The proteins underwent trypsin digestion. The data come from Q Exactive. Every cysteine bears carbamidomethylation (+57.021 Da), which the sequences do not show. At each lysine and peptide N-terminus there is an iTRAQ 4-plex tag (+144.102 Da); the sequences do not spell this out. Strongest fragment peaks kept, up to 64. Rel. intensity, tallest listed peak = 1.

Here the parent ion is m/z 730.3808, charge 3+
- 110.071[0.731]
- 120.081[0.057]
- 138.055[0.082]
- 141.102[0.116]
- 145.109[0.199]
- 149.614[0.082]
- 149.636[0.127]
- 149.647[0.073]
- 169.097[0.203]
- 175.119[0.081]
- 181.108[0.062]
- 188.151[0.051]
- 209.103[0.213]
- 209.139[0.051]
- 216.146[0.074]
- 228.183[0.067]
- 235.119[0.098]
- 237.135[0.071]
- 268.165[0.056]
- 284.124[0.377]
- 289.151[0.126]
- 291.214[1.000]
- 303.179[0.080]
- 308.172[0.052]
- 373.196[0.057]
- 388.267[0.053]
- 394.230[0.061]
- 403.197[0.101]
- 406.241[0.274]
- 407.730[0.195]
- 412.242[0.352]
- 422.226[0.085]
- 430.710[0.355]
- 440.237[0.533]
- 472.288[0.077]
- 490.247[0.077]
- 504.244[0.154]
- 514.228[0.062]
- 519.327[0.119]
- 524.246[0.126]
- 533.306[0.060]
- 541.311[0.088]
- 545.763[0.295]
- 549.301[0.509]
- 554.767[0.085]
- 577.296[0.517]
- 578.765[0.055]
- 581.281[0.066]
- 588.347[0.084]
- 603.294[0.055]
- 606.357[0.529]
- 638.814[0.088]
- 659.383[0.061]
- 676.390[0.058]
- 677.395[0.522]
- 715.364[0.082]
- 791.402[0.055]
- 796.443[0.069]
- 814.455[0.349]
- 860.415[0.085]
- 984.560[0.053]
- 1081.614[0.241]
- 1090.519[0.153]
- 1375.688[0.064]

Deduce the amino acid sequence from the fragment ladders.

The precursor appears at m/z 730.3808 with charge 3+; its neutral mass is 2188.121 Da.

y series, read from the C-terminus, beginning at water plus a proton (19.018):
y1 291.214: +272.196 = K(+144.10)
y2 406.241: +115.027 = D
y3 519.327: +113.086 = L/I
y4 606.357: +87.030 = S
y5 677.395: +71.038 = A
y6 814.455: +137.060 = H
y8 984.560: +170.105 = possibly A + V, or G + L/I (order not shown)
y9 1081.614: +97.054 = P
From the last y ion up to MH+: 1107.51 = unidentified residues

b ladder from the N-terminus, baseline proton = 1.007:
b1 216.146: +215.139 = A with the terminal +144.10
b2 303.179: +87.033 = S
b3 440.237: +137.058 = H
b4 577.296: +137.059 = H
b(n) 860.415: +283.119 = possibly P + W (order not shown)
b(n) 1375.688: +515.273 = unidentified residues

From b 860.415, y 1081.614 and the neutral mass: 248.11 = possibly F + T (order not shown)

Combined: ASHH(283.119 Da)(248.11 Da)P(170.105 Da)HASLDK. These steps give only the mass of each gap. Leu and Ile weigh the same, so both are written L.

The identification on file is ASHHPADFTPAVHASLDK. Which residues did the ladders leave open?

283.119: PAD, 283.117 by calculation
248.11: FT, 248.116 by calculation
170.105: AV, 170.106 by calculation
The whole peptide comes to 2188.127 Da, against 2188.121 measured.

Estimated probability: 99%
Peak assignments:
291.214,y1
406.241,y2
519.327,y3
606.357,y4
677.395,y5
814.455,y6
407.730,y6++
984.560,y8
1081.614,y9
541.311,y9++
216.146,b1
303.179,b2
440.237,b3
577.296,b4
289.151,b4++
373.196,b6++
860.415,b7
430.710,b7++
504.244,b8++
554.767,b9++
603.294,b10++
638.814,b11++
1375.688,b12
588.347,y4-H2O
659.383,y5-H2O
796.443,y6-H2O
422.226,b3-H2O
1090.519,b9-H2O
545.763,b9-H2O++
188.151,a1
412.242,a3
549.301,a4
141.102,internal PA-CO
169.097,internal PA
181.108,internal HA-CO
209.103,internal HA
209.139,internal VH-CO
235.119,internal HP
237.135,internal VH
268.165,internal PAV
284.124,internal PAD
308.172,internal AVH
110.071,imm(H)
120.081,imm(F)
145.109,cleaved tag